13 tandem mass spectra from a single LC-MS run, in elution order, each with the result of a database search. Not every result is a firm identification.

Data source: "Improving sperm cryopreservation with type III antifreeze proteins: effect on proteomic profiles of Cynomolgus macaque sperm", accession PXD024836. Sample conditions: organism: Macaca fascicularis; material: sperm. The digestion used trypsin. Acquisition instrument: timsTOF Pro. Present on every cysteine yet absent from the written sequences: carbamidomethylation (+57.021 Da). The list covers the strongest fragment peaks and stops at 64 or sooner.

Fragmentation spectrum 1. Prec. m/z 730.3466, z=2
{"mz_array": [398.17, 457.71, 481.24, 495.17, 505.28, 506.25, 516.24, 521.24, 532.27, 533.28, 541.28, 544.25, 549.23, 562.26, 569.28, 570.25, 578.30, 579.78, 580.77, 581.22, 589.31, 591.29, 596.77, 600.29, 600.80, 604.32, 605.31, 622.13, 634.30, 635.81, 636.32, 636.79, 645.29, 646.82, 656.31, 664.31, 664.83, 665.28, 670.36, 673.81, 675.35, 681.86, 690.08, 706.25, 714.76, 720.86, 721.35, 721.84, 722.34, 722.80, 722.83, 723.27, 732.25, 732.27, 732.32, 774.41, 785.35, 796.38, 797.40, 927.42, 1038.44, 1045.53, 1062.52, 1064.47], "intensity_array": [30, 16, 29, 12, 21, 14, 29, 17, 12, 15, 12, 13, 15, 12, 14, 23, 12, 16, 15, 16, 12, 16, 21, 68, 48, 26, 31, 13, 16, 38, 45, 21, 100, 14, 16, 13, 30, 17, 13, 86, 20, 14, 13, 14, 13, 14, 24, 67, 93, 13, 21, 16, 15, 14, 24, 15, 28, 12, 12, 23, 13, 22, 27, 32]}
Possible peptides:
* IGPQHAATNATHAGN, 0.99
Formula: C60H94N22O21
Calculated monoisotopic mass: 1458.6964 Da
Peak identities:
mz,ion
398.17,y4
570.25,y6
785.35,y8
927.42,y10
1064.47,y11
596.77,y12^2
645.29,y13^2
673.81,y14^2
533.28,b5
604.32,b6
675.35,b7
481.24,b10^2
1062.52,b11
600.29,b12^2
635.81,b13^2
664.31,b14^2
636.79,y13-NH3^2
665.28,y14-NH3^2
591.29,b12-H2O^2
505.28,a5
721.35,precursor-H2O^2
721.84,precursor-NH3^2
636.32,b13^2 M+1
722.34,precursor-NH3^2 M+1

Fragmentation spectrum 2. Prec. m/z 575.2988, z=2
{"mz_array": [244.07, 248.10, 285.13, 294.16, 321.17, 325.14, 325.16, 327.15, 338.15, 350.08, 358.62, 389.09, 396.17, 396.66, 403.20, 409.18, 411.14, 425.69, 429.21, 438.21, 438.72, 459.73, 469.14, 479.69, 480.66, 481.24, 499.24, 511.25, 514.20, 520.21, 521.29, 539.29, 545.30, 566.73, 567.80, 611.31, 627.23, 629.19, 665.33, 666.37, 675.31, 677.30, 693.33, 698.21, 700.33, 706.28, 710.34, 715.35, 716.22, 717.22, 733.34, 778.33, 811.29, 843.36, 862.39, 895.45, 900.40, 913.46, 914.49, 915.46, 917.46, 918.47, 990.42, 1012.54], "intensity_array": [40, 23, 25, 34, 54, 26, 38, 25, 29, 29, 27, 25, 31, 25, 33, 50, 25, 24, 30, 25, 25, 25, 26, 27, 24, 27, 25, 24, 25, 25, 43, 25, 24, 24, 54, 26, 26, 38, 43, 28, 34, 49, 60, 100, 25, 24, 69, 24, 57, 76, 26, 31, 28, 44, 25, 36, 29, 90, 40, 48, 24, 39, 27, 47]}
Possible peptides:
* HVGDLGNVT[Dehydrated]AGK, 0.30
* something unlisted, 0.70
Peak identities:
mz,ion
913.46,y10
1012.54,y11
294.16,b3
409.18,b4
693.33,b7
438.21,b9^2
611.31,y7-NH3
895.45,y10-H2O
675.31,b7-H2O

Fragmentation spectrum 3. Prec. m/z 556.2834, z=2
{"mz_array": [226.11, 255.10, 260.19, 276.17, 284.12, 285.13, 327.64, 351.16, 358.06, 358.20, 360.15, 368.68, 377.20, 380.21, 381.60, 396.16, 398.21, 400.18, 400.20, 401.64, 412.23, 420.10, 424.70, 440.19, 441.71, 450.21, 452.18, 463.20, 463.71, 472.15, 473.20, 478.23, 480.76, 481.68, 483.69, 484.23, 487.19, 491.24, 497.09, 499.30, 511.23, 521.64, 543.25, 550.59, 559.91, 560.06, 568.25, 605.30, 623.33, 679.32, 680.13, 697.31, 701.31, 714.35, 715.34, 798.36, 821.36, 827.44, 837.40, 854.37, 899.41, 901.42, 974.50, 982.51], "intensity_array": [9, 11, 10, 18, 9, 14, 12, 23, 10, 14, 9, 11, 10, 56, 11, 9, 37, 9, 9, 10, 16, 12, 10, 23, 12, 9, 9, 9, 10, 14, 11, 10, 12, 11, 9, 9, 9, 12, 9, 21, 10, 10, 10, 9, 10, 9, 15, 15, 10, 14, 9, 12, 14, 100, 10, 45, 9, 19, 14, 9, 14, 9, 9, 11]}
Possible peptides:
* HFIPQMT[Dehydrated]AGK, 0.85
* something unlisted, 0.15
Formula: C51H78N14O12S
Calculated monoisotopic mass: 1110.5644 Da
Peak identities:
mz,ion
358.20,y4
714.35,y7
827.44,y8
974.50,y9
285.13,b2
398.21,b3
623.33,b5
837.40,b7
380.21,b3-H2O
368.68,b6-H2O^2
511.23,internal-PQMT[Dehydrated]A
568.25,internal-PQMT[Dehydrated]AG

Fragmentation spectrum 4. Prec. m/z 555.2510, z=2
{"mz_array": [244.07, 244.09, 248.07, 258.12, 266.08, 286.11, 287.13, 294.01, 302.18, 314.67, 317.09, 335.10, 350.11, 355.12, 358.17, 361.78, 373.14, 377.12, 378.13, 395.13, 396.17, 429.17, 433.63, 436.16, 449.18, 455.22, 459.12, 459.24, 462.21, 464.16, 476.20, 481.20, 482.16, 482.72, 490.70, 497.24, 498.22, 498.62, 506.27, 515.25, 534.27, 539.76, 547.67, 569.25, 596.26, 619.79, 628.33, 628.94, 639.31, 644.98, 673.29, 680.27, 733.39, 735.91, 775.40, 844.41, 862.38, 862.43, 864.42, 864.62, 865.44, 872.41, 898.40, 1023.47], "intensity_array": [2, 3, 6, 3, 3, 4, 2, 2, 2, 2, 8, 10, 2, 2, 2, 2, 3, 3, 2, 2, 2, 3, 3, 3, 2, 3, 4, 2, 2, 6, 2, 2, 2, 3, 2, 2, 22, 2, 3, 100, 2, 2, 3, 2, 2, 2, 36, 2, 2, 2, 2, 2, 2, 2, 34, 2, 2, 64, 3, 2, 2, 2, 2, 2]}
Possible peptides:
* SCSFIPNER, 0.99
Formula: C46H72N14O16S
Calculated monoisotopic mass: 1108.4971 Da
Peak identities:
mz,ion
515.25,y4
628.33,y5
314.67,y5^2
775.40,y6
862.43,y7
248.07,b2
335.10,b3
287.13,y2-NH3
497.24,y4-H2O
498.22,y4-NH3
844.41,y7-H2O
317.09,b3-H2O
464.16,b4-H2O
244.09,internal-NE
395.13,internal-CSF

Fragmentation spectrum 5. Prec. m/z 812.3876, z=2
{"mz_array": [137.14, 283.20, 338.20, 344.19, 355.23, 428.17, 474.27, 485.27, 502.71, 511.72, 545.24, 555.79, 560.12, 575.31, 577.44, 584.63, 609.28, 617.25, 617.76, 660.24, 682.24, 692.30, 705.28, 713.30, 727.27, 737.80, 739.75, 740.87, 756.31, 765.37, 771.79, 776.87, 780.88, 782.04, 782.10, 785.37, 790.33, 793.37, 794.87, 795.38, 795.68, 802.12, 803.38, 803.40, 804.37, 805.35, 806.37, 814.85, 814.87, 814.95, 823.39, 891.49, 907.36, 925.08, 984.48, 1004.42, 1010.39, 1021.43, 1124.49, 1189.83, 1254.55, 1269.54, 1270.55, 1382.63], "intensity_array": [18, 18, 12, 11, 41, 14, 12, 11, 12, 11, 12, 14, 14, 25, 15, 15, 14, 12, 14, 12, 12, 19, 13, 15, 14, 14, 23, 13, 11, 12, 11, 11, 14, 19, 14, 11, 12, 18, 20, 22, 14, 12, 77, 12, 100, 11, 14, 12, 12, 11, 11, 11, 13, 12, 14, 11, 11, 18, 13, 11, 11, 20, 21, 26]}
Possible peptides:
* QLIFTTDDN[Deamidated]GKENK, 0.45
* something unlisted, 0.55
Peak identities:
mz,ion
575.31,y5
805.35,y7
1021.43,y9
1269.54,y11
1382.63,y12
355.23,b3
1004.42,y9-NH3
502.71,y9-NH3^2
338.20,b3-NH3
485.27,b4-NH3
609.28,b11-NH3^2
803.38,precursor-H2O^2
1270.55,y11 M+1

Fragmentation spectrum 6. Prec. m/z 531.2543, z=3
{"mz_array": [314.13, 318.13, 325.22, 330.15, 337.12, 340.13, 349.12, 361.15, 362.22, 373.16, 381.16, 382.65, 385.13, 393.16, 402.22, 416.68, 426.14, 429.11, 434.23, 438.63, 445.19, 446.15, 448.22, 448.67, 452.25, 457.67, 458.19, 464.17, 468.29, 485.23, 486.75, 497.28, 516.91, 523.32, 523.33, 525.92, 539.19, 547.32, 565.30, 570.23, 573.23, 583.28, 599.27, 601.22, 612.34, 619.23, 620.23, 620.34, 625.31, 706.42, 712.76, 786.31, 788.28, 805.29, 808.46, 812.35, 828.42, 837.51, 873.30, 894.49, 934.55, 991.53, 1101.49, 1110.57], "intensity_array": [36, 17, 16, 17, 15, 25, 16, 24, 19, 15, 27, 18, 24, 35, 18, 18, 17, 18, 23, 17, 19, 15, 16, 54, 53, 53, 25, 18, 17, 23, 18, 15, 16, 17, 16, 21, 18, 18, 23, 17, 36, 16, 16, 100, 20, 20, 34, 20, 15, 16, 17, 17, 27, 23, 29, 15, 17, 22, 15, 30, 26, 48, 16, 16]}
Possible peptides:
* HS[Dehydrated]CPHPSEILGTFK, 0.75
* something unlisted, 0.25
Peak identities:
mz,ion
452.25,y4
894.49,y8
991.53,y9
464.17,b4
601.22,b5
393.16,b7^2
457.67,b8^2
599.27,b11^2
434.23,y4-H2O
547.32,y5-H2O
1110.57,y10-H2O
446.15,b4-H2O
448.67,b8-H2O^2
573.23,a5
314.13,internal-PSE

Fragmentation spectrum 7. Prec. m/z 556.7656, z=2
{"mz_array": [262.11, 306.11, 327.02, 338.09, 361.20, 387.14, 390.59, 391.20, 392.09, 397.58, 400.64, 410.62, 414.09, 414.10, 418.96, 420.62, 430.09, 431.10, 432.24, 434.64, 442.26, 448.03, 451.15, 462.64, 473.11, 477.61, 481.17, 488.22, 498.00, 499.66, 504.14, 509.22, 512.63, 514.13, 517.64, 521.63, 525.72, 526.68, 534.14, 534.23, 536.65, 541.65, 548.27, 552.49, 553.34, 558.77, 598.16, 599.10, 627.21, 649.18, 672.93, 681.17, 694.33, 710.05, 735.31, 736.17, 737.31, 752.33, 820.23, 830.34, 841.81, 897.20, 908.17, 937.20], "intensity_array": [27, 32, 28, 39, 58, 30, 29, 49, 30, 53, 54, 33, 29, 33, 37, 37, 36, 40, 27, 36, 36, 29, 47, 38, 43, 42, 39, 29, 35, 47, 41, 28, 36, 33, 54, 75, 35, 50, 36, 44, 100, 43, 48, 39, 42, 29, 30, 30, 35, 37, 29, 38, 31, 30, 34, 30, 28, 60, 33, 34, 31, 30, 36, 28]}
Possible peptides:
* Q[Ammonia-loss]HGLDFAVDK, 0.35
* something unlisted, 0.65
Peak identities:
mz,ion
361.20,y3
432.24,y4
694.33,y6
306.11,b3
534.23,b5
752.33,b7

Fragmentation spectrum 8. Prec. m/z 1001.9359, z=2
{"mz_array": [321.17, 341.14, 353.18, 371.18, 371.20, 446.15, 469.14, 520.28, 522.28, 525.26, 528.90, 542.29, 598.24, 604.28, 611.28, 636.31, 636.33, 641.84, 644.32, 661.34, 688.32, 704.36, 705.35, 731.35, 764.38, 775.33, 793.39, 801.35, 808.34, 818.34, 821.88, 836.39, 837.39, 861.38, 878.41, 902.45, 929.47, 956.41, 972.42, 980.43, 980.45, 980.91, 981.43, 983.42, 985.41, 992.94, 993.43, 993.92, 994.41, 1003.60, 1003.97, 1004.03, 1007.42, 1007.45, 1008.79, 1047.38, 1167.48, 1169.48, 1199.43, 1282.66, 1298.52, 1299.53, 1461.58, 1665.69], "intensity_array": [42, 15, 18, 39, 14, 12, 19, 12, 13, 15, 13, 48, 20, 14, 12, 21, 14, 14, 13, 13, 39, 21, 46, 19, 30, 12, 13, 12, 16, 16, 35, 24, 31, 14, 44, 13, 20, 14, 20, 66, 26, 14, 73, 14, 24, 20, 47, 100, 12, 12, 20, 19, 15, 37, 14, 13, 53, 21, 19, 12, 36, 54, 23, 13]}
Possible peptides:
* ADLAK[Carbamyl]YMCENQDSISSK, 0.90
Formula: C81H131N23O32S2
Calculated monoisotopic mass: 2001.8772 Da
Peak identities:
mz,ion
321.17,y3
636.31,y6
764.38,y7
878.41,y8
1007.45,y9
1167.48,y10
1298.52,y11
1461.58,y12
542.29,b5
705.35,b6
836.39,b7
861.38,y8-NH3
808.34,y13-NH3^2
353.18,b4-H2O
525.26,b5-NH3
688.32,b6-NH3
992.94,precursor-H2O^2
993.43,precursor-NH3^2
993.92,precursor-NH3^2 M+1
1299.53,y11 M+1

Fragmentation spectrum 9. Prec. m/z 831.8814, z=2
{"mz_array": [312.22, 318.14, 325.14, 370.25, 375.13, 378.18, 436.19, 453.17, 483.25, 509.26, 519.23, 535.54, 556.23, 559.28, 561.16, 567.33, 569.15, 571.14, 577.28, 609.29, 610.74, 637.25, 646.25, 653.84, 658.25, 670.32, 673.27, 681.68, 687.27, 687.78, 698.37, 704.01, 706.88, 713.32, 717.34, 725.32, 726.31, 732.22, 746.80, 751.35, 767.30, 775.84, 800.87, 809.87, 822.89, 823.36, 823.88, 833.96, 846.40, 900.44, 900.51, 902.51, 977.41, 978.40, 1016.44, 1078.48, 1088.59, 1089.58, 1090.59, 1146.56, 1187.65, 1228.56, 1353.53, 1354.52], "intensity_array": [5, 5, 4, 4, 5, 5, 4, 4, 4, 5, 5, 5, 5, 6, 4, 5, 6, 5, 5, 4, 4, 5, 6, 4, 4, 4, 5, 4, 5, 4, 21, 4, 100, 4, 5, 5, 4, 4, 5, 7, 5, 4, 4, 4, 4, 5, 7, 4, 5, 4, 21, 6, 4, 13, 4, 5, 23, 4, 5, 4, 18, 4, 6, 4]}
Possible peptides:
* LVVDCVMNNVT[Dehydrated]CTR, 0.35
* something unlisted, 0.65
Peak identities:
mz,ion
436.19,y3
519.23,y4
977.41,y8
312.22,b3
823.36,precursor-NH3^2

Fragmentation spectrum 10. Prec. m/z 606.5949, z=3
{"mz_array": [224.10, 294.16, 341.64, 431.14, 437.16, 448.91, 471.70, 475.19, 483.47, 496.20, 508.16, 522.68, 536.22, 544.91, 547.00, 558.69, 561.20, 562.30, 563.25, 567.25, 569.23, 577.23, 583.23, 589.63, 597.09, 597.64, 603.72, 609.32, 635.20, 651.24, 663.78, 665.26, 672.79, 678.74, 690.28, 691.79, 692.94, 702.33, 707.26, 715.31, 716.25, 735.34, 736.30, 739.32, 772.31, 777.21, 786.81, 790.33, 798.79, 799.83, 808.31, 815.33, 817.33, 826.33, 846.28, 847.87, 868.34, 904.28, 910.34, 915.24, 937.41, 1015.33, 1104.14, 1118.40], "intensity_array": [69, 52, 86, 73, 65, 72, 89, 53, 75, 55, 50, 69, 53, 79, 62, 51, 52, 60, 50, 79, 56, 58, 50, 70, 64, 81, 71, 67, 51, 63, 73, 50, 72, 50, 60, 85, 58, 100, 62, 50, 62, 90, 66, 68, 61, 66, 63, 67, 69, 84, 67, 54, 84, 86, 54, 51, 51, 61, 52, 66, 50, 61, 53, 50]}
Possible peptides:
* SYENAERDTMAEADSK via the M+1 peak, 0.60
* something unlisted, 0.40
Peak identities:
mz,ion
475.19,y9-H2O^2
690.28,b12-H2O^2

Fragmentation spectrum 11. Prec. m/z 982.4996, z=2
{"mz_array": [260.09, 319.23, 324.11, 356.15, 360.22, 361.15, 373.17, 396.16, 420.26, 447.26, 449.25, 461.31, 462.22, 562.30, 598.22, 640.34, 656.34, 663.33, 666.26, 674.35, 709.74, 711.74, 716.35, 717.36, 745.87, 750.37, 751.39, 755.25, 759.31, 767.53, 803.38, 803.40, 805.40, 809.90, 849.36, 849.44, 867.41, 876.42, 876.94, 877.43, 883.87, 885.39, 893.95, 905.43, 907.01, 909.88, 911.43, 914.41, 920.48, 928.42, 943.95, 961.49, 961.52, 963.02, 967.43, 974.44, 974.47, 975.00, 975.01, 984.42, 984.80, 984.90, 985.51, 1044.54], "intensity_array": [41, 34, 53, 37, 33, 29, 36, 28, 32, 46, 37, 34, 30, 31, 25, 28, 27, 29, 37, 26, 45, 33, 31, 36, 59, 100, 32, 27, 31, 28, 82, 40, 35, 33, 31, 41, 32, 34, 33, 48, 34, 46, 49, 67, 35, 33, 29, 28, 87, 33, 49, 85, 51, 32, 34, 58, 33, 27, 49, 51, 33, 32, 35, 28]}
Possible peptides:
* IVFSPEEAK[Carbamyl]AVSSQMIGK, 0.40
* something unlisted, 0.60
Peak identities:
mz,ion
663.33,y6
750.37,y7
849.44,y8
920.48,y9
876.42,y16^2
447.26,b4
1044.54,b9
867.41,y16-H2O^2

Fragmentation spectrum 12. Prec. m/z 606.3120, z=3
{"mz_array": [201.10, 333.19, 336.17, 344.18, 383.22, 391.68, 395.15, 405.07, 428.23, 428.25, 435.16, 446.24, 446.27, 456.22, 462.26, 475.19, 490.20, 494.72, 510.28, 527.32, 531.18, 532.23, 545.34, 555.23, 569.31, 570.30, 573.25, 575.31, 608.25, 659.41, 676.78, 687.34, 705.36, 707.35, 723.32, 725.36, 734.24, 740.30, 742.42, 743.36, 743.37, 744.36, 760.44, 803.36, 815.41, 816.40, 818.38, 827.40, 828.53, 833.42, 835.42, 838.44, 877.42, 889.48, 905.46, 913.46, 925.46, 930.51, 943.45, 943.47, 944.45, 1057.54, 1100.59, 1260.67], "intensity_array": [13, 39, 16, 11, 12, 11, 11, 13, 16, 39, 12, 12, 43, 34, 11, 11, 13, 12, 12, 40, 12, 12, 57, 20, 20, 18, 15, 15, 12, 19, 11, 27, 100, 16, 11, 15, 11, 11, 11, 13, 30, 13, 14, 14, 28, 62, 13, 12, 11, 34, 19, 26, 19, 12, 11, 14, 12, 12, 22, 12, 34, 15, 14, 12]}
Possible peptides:
* GMT[Dehydrated]ALLSSLGAQCVIASR, 0.30
* something unlisted, 0.70
Peak identities:
mz,ion
333.19,y3
446.27,y4
545.34,y5
705.36,y6
833.42,y7
456.22,b5
569.31,b6
743.37,b8
913.46,b10
428.25,y4-H2O
527.32,y5-H2O
687.34,y6-H2O
344.18,y6-H2O^2
815.41,y7-H2O
816.40,y7-NH3
943.47,y9-H2O
944.45,y9-NH3
1057.54,y10-NH3
725.36,b8-H2O
838.44,b9-H2O
428.23,a5

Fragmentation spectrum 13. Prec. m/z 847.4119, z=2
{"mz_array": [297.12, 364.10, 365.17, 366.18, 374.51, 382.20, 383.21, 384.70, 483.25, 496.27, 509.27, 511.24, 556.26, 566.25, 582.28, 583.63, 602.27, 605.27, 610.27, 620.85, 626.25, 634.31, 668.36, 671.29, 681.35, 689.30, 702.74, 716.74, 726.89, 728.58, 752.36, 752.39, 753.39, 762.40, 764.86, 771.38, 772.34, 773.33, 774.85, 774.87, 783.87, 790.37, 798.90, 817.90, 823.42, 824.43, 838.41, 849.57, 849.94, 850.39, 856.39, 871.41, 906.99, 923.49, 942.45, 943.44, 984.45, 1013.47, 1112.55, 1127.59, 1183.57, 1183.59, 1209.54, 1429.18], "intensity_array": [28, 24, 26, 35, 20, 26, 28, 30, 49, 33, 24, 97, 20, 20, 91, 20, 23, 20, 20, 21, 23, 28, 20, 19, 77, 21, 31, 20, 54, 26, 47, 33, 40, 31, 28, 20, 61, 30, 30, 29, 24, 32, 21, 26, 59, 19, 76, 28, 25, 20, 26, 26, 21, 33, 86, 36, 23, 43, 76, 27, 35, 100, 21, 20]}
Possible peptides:
* PGINEAVAAVTEEEHK, 0.99
Formula: C72H116N20O27
Calculated monoisotopic mass: 1692.8319 Da
Peak identities:
mz,ion
671.29,y5
772.34,y6
871.41,y7
942.45,y8
1013.47,y9
1112.55,y10
1183.59,y11
798.90,y15^2
382.20,b4
511.24,b5
582.28,b6
681.35,b7
752.39,b8
823.42,b9
790.37,y15-NH3^2
838.41,precursor-H2O^2